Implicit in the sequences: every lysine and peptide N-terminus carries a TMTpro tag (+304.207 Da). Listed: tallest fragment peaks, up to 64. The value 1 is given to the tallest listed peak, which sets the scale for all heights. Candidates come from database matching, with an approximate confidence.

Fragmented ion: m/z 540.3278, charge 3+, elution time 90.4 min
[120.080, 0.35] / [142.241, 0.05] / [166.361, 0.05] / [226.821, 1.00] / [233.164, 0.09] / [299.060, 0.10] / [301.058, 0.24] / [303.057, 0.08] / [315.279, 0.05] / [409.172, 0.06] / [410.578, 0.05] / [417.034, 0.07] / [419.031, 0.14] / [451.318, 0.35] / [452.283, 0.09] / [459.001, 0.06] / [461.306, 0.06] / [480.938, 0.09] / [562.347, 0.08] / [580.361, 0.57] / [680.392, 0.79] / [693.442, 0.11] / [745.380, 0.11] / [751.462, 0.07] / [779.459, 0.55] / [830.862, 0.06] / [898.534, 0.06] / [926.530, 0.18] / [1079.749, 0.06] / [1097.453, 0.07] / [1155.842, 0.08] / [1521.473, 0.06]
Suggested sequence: FLDVFIEK
Match confidence: firm
Modifications: only the fixed ones
Matched intensity: 55%
Bond coverage: 6 of 7
Residues whose order the peaks leave open: L2-D3
Fragment ions:
120.080	immonium F
451.318	y(1)+
452.283	b(1)+
562.347	y(2)-H2O+
580.361	y(2)+
680.392	b(3)+
693.442	y(3)+
751.462	a(4)+
779.459	b(4)+
898.534	a(5)+
926.530	b(5)+

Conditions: Peptides were produced with trypsin as the protease. Analysis was carried out on Orbitrap Fusion Lumos.